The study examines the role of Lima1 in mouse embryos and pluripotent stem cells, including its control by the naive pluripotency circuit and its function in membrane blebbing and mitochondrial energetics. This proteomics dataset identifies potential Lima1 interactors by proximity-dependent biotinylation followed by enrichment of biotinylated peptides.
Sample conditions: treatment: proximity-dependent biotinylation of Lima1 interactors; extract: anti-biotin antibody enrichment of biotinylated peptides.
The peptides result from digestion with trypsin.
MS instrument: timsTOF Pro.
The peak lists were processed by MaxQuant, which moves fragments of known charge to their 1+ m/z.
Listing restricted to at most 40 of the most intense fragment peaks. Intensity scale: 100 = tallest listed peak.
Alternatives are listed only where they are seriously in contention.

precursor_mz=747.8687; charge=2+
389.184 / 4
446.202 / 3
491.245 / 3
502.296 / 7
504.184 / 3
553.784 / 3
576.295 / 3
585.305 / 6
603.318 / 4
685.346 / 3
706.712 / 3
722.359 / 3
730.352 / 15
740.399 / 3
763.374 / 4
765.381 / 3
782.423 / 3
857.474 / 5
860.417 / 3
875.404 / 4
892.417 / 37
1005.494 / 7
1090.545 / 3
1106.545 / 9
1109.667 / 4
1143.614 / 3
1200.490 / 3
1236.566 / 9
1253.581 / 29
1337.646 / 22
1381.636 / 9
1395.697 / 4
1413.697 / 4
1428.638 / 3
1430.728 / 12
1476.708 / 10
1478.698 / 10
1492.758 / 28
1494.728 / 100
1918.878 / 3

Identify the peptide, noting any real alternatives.
  LQM[Oxidation]TIENM[Oxidation]NQLK (0.99)

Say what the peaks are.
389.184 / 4 b3
446.202 / 3 ?
491.245 / 3 ?
502.296 / 7 y4
504.184 / 3 internal NM[Oxidation]NQ
553.784 / 3 ?
576.295 / 3 ?
585.305 / 6 b5-H2O
603.318 / 4 b5
685.346 / 3 ?
706.712 / 3 ?
722.359 / 3 ?
730.352 / 15 ?
740.399 / 3 ?
763.374 / 4 y6
765.381 / 3 ?
782.423 / 3 ?
857.474 / 5 ?
860.417 / 3 ?
875.404 / 4 ?
892.417 / 37 y7
1005.494 / 7 y8
1090.545 / 3 ?
1106.545 / 9 y9
1109.667 / 4 ?
1143.614 / 3 ?
1200.490 / 3 ?
1236.566 / 9 y10-NH3
1253.581 / 29 y10
1337.646 / 22 ?
1381.636 / 9 y11
1395.697 / 4 ?
1413.697 / 4 ?
1428.638 / 3 ?
1430.728 / 12 ?
1476.708 / 10 ?
1478.698 / 10 ?
1492.758 / 28 ?
1494.728 / 100 parent
1918.878 / 3 ?

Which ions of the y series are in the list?
y4, y6, y7, y8, y9, y10 and y11.

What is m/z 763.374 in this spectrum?
The ion at m/z 763.374 is y6, corresponding to the last 6 residues (NMNQLK), charge 1+.

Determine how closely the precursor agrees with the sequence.
Referenced to the computed m/z of 747.8682, the error is +0.7 ppm.

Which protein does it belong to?
Mini-chromosome maintenance complex-binding protein (Mcmbp, Q8R3C0), residues 420 to 431.